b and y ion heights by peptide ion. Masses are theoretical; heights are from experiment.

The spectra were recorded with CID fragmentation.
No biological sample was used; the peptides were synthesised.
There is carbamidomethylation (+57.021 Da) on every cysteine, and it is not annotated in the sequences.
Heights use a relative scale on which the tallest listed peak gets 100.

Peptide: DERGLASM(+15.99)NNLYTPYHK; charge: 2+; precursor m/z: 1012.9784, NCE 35
284.172 1 y2
401.178 1 b3
447.235 2 y3
458.199 1 b4
518.267 1 y8²⁺
544.288 25 y4
552.741 1 b10²⁺
571.283 2 b5
575.288 1 y9²⁺
609.283 1 b11²⁺
642.321 4 b6
645.336 9 y5
727.840 1 y12²⁺
729.353 2 b7
784.382 1 y13²⁺
789.865 1 b14²⁺
808.399 5 y6
812.893 1 y14²⁺
871.396 2 b15²⁺
876.388 2 b8
890.944 18 y15²⁺
921.483 3 y7
939.926 17 b16²⁺
955.465 100 y16²⁺
1035.526 2 y8
1104.474 2 b10
1149.569 3 y9
1217.558 6 b11
1296.604 1 y10
1380.621 18 b12
1383.636 3 y11
1454.673 2 y12
1481.669 34 b13
1567.757 1 y13
1578.722 1 b14
1624.779 2 y14
1741.785 11 b15
1878.844 1 b16

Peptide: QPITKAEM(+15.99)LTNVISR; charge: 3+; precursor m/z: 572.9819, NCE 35
175.119 12 y1
188.121 1 y3²⁺
226.119 2 b2
237.655 5 y4²⁺
262.151 30 y2
294.677 21 y5²⁺
339.203 8 b3
345.201 18 y6²⁺
375.235 100 y3
384.716 4 b7²⁺
440.250 5 b4
458.234 9 b8²⁺
474.303 39 y4
475.260 22 y8²⁺
565.300 13 b10²⁺
588.346 96 y5
622.321 10 b11²⁺
639.348 17 y11²⁺
639.382 17 b6
689.394 70 y6
689.872 70 y12²⁺
746.414 48 y13²⁺
768.425 6 b7
771.913 15 b14²⁺
794.940 6 y14²⁺
802.478 24 y7
915.460 2 b8
949.514 6 y8
1028.544 1 b9
1149.593 1 y10
1342.703 1 b12

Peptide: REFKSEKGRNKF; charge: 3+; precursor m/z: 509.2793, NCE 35
166.086 3 y1
281.161 2 b4²⁺
294.181 5 y2
375.224 49 y6²⁺
389.198 23 b6²⁺
433.219 39 b3
439.746 19 y7²⁺
453.246 82 b7²⁺
483.262 55 y8²⁺
561.314 71 b4
564.325 8 y4
616.828 15 b10²⁺
621.347 100 y5
648.346 5 b5
680.876 60 b11²⁺
685.365 8 y11²⁺
749.442 32 y6
777.389 43 b6
878.484 10 y7
905.484 3 b7
965.516 5 y8

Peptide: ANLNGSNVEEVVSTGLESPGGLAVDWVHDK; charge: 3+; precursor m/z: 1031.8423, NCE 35
299.171 2 b3
399.199 8 y3
400.190 2 y6²⁺
413.214 5 b4
449.725 1 y7²⁺
470.236 3 b5
485.243 1 y8²⁺
498.267 7 y4
557.268 4 b6
570.296 4 y10²⁺
647.333 51 y12²⁺
671.311 3 b7
684.346 24 y5
690.849 43 y13²⁺
755.370 16 y14²⁺
770.379 11 b8
799.373 25 y6
811.912 12 y15²⁺
840.423 30 y16²⁺
898.442 18 y7
899.422 13 b9
934.463 100 y18²⁺
969.479 23 y8
1082.563 4 y9
1098.053 34 y21²⁺
1127.533 7 b11
1139.584 5 y10
1196.606 7 y11
1212.108 26 y23²⁺
1226.601 16 b12
1293.659 38 y12
1313.633 28 b13
1380.691 28 y13
1414.681 1 b14
1416.694 6 b28²⁺
1471.702 3 b15
1509.733 11 y14
1511.741 6 y29²⁺
1584.786 1 b16
1622.817 2 y15
1679.839 5 y16
1713.829 5 b17
1780.886 1 y17
1800.861 6 b18
1867.918 3 y18
1954.935 1 b20

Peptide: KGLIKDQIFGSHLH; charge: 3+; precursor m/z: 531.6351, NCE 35
156.077 7 y1
186.124 1 b2
247.130 1 y4²⁺
269.161 5 y2
275.640 1 y5²⁺
299.208 2 b3
328.211 2 b6²⁺
349.174 6 y6²⁺
392.240 3 b7²⁺
406.220 3 y3
412.292 15 b4
448.782 7 b8²⁺
469.746 6 y8²⁺
493.252 4 y4
522.316 19 b9²⁺
527.259 1 y9²⁺
540.387 2 b5
550.273 21 y5
594.343 1 b11²⁺
647.849 15 y11²⁺
662.872 19 b12²⁺
697.342 48 y6
704.391 9 y12²⁺
719.414 80 b13²⁺
732.902 100 y13²⁺
783.472 3 b7
810.426 4 y7
896.556 2 b8
938.484 1 y8
1043.625 1 b9
1053.511 2 y9
1100.646 1 b10
1181.606 1 y10
1187.678 1 b11

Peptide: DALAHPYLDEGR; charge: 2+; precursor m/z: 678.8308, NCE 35
187.071 1 b2
232.140 6 y2
300.155 5 b3
303.156 1 b6²⁺
361.183 13 y3
371.193 3 b4
384.687 1 b7²⁺
425.209 4 y7²⁺
441.229 1 b8²⁺
476.210 3 y4
493.738 16 y8²⁺
498.743 1 b9²⁺
508.251 35 b5
529.257 6 y9²⁺
563.264 1 b10²⁺
585.799 9 y10²⁺
589.294 3 y5
591.775 1 b11²⁺
605.304 3 b6
621.317 21 y11²⁺
752.357 5 y6
768.367 2 b7
849.410 100 y7
881.452 3 b8
986.469 20 y8
996.479 15 b9
1057.506 6 y9
1125.521 7 b10
1170.590 1 y10
1182.543 1 b11
1241.627 1 y11

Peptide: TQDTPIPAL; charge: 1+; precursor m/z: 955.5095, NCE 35
300.192 12 y3
345.140 3 b3
413.276 2 y4
446.188 12 b4
510.329 32 y5
543.241 4 b5
611.376 6 y6
656.325 100 b6
726.403 2 y7
753.378 2 b7
824.415 33 b8
854.462 1 y8

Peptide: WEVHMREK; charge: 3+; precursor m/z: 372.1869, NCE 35
147.113 6 y1
216.632 1 y3²⁺
276.155 1 y2
276.632 2 b4²⁺
282.152 3 y4²⁺
316.129 17 b2
350.682 16 y5²⁺
400.216 100 y6²⁺
415.198 1 b3
420.203 2 b6²⁺
432.257 2 y3
464.737 90 y7²⁺
484.724 41 b7²⁺
552.257 2 b4
563.297 4 y4
683.297 1 b5
700.356 1 y5

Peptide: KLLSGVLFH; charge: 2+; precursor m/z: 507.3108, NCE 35
156.077 34 y1
242.186 11 b2
250.166 1 b5²⁺
258.152 1 y4²⁺
303.145 24 y2
330.179 1 y6²⁺
355.270 14 b3
356.242 2 b7²⁺
386.721 1 y7²⁺
416.229 18 y3
429.776 1 b8²⁺
442.302 8 b4
443.263 2 y8²⁺
499.324 19 b5
515.298 3 y4
572.319 22 y5
598.392 14 b6
659.351 58 y6
711.476 21 b7
772.435 100 y7
858.545 75 b8
885.519 69 y8

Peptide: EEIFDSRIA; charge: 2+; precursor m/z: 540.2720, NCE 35
203.139 13 y2
259.092 18 b2
359.240 20 y3
372.177 15 b3
411.229 32 y7²⁺
439.206 14 b7²⁺
446.272 66 y4
475.751 1 y8²⁺
495.748 57 b8²⁺
519.245 8 b4
561.299 100 y5
634.272 6 b5
708.367 89 y6
721.304 1 b6
821.452 30 y7
877.405 12 b7
990.489 1 b8

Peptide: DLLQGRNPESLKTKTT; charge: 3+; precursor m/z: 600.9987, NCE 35
175.108 1 y3²⁺
221.113 4 y2
229.118 28 b2
289.679 2 y5²⁺
342.195 15 b6²⁺
342.202 15 b3
346.221 2 y6²⁺
349.208 4 y3
389.737 14 y7²⁺
399.217 5 b7²⁺
447.743 5 b8²⁺
450.256 13 y4
454.258 2 y8²⁺
470.261 6 b4
502.785 18 y9²⁺
512.265 9 b9²⁺
527.282 9 b5
555.781 22 b10²⁺
559.806 7 y10²⁺
578.351 23 y5
612.323 4 b11²⁺
637.857 3 y11²⁺
666.367 48 y12²⁺
676.370 8 b12²⁺
683.383 9 b6
691.435 11 y6
726.894 8 b13²⁺
730.397 98 y13²⁺
778.467 57 y7
786.939 100 y14²⁺
790.941 84 b14²⁺
797.426 21 b7
841.465 17 b15²⁺
843.481 3 y15²⁺
894.479 1 b8
907.509 2 y8
1004.562 4 y9
1023.522 10 b9
1110.554 3 b10
1118.605 1 y10
1223.638 5 b11
1274.706 1 y11
1351.733 1 b12

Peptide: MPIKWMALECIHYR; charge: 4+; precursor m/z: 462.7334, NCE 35
159.085 3 y3³⁺
175.119 7 y1
229.101 13 b2
238.124 10 y3²⁺
250.123 1 y5³⁺
293.138 1 y6³⁺
294.666 6 y4²⁺
328.683 9 b5²⁺
338.182 18 y2
342.185 10 b3
354.511 8 y8³⁺
374.682 22 y5²⁺
394.203 12 b6²⁺
398.192 7 y9³⁺
429.722 9 b7²⁺
439.203 16 y6²⁺
470.280 5 b4
475.241 22 y3
486.264 6 b8²⁺
495.745 68 y7²⁺
504.250 6 b12³⁺
531.263 100 y8²⁺
550.785 10 b9²⁺
558.605 2 b13³⁺
588.325 14 y4
596.784 37 y9²⁺
630.801 16 b10²⁺
656.359 6 b5
687.343 1 b11²⁺
689.823 98 y10²⁺
748.356 13 y5
753.871 86 y11²⁺
787.399 3 b6
810.413 6 y12²⁺
837.404 1 b13²⁺
858.436 2 b7
877.398 8 y6
971.521 1 b8
990.483 1 y7
1061.520 1 y8
1192.560 1 y9
1260.594 1 b10

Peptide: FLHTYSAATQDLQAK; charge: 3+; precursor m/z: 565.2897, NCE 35
199.613 1 b3²⁺
218.150 18 y2
230.150 7 y4²⁺
250.137 1 b4²⁺
261.160 10 b2
346.208 20 y3
351.693 21 y6²⁺
375.184 2 b6²⁺
398.219 26 b3
402.217 59 y7²⁺
410.703 9 b7²⁺
437.735 37 y8²⁺
446.222 52 b8²⁺
459.293 49 y4
496.745 62 b9²⁺
499.266 10 b4
516.770 4 y10²⁺
574.320 100 y5
598.301 2 y11²⁺
618.288 52 b11²⁺
648.825 1 y12²⁺
662.330 6 b5
674.830 17 b12²⁺
702.378 92 y6
717.355 3 y13²⁺
738.859 50 b13²⁺
749.362 10 b6
773.897 3 y14²⁺
774.378 35 b14²⁺
803.426 58 y7
820.399 33 b7
874.463 8 y8
891.436 53 b8
945.500 1 y9
992.484 9 b9
1032.532 1 y10
1235.569 1 b11

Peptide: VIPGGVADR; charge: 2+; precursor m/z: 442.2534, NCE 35
175.119 1 y1
213.160 9 b2
259.140 1 y5²⁺
290.146 1 y2
310.213 1 b3
336.177 100 y7²⁺
361.183 1 y3
367.234 1 b4
392.719 1 y8²⁺
424.255 3 b5
460.251 1 y4
517.273 1 y5
523.324 1 b6
574.294 1 y6
594.361 1 b7
671.347 33 y7
709.388 1 b8
784.431 1 y8